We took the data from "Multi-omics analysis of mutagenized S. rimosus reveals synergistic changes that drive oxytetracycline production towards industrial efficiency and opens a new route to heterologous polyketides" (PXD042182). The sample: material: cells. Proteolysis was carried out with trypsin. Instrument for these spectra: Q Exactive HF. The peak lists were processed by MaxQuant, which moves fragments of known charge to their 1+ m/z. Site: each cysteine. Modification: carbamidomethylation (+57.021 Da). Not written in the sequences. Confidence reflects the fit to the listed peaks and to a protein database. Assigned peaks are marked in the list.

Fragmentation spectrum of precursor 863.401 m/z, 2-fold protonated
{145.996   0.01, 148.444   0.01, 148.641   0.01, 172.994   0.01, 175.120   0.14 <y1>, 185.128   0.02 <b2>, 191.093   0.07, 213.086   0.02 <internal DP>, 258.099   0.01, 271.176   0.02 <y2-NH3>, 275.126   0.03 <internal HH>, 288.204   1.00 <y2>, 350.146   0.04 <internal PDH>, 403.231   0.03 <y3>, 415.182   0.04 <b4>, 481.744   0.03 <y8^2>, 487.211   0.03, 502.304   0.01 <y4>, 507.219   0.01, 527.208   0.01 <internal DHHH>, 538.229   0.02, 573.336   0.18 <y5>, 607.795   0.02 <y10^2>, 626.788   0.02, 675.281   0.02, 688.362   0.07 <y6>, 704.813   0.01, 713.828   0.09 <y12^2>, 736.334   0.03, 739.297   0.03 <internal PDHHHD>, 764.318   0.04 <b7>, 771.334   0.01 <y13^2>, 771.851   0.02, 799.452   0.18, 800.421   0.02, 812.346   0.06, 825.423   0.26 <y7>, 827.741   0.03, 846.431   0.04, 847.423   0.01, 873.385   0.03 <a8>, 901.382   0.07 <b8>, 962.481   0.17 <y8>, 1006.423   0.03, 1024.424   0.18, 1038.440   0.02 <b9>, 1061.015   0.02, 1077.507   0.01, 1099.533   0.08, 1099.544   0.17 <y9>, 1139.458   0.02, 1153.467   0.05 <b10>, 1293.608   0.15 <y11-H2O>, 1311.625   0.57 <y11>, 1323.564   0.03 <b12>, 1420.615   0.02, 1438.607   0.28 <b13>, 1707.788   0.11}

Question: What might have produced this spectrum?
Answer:
1) LADDPDHHHDAVDIR (confidence 0.99)

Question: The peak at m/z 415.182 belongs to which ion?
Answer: Peak at m/z 415.182, assigned b4: the first 4 residues (LADD), charge 1+.